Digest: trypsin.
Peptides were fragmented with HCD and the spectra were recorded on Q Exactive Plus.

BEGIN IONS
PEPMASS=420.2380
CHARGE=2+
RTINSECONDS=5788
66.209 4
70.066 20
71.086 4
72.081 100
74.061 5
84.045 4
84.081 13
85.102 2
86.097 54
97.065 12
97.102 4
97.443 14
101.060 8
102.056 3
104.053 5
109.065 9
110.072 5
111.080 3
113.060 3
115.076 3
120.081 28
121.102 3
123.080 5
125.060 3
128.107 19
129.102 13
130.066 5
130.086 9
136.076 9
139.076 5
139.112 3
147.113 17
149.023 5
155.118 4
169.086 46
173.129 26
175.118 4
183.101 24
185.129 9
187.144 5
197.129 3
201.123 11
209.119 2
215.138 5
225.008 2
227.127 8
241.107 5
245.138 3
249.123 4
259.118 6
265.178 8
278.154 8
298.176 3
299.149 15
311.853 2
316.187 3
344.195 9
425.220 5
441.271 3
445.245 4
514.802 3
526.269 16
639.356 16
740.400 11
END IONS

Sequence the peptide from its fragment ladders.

Since the precursor at m/z 420.2380 has charge 2+, its neutral mass is 838.461 Da.

y series from the C-terminal end, starting value H2O + H+ (19.018):
y1 147.113: +128.095 = K
y2 278.154: +131.041 = M
y3 425.220: +147.066 = F
y4 526.269: +101.049 = T
y5 639.356: +113.087 = L/I
y6 740.400: +101.044 = T
MH+ minus the last y ion: 99.07 = V

Peptide matched to the spectrum: VTITFMK, computed mass 838.462 Da. Note that the steps do not separate L from I.

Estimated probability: 0.99
Peak assignments:
72.08: imm. V
74.06: imm. T
84.08: imm. K-17
86.10: imm. L/I
104.05: imm. M
120.08: imm. F
129.10: y1-18
130.09: y1-17
147.11: y1
173.13: a2
187.14: int. TI-28
197.13: int. TI-18
201.12: b2
215.14: int. TI
249.12: int. TF
278.15: y2
298.18: int. TIT-18
316.19: int. TIT
425.22: y3
526.27: y4
639.36: y5
740.40: y6